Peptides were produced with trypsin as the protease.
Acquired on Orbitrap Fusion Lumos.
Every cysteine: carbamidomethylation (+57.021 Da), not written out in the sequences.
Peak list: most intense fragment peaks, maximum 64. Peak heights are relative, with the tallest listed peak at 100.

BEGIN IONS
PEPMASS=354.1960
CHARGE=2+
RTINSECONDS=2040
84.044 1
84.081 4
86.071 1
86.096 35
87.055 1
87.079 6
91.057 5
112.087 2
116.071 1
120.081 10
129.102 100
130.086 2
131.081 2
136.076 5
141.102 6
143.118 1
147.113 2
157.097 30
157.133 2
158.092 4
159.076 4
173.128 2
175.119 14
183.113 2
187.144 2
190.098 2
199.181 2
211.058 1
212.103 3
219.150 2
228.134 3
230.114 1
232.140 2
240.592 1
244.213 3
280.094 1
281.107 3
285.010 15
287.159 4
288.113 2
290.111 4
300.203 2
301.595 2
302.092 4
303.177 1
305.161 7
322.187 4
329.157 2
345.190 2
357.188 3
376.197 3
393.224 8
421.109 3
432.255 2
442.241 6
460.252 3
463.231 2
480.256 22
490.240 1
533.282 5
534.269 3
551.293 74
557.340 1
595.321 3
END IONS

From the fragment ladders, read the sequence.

Precursor neutral mass is 706.377 Da (m/z 354.1960, charge state 2+).

For the y series, read from the C-terminus and start from water plus a proton (19.018):
y1 175.119: +156.101 = R
y2 322.187: +147.068 = F
y3 393.224: +71.037 = A
y4 480.256: +87.032 = S
y5 551.293: +71.037 = A
The gap from the last y ion to the whole peptide (MH+) is 156.09, which corresponds to a gap that could be R, or G + V

Take a proton (1.007) as the start and read the b series from the N-terminus:
b(n) 157.097: +156.090 = a gap that could be R, or G + V
b(n) 228.134: +71.037 = A

These singly charged ions give only part of the sequence: {156.090}ASAFR.

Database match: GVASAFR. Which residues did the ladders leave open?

- GV: calculated 156.090, observed 156.090
Its calculated mass is 706.376 Da, and the precursor gives 706.377.

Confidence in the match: secure, 98%
Interpreted peaks:
112.09 → imm. R-NH3
120.08 → imm. F
129.10 → a2
131.08 → int AS-CO
157.10 → b2
158.09 → y1-NH3
159.08 → int AS
175.12 → y1
212.10 → int ASA-H2O
228.13 → b3
230.11 → int ASA
305.16 → y2-NH3
322.19 → y2
345.19 → p-H2O^2+
376.20 → y3-NH3
393.22 → y3
463.23 → y4-NH3
480.26 → y4
534.27 → y5-NH3
551.29 → y5